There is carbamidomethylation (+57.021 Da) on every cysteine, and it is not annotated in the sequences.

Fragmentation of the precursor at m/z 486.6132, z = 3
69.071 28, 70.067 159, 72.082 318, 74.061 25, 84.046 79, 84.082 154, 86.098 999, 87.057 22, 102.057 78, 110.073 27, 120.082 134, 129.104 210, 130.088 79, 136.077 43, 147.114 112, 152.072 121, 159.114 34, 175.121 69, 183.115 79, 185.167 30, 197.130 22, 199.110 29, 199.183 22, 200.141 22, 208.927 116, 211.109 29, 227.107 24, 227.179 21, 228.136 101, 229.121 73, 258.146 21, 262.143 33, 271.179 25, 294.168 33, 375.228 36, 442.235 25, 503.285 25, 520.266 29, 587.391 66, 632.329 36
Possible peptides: unknown

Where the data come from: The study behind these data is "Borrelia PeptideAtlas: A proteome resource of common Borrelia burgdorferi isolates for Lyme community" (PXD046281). The sample was sourced from Borreliella burgdorferi. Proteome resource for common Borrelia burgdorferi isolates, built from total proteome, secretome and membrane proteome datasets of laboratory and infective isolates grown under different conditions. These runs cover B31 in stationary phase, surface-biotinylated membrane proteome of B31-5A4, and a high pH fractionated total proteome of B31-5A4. Recorded for this sample: strain: B31; time: stationary phase; method: Q Exactive.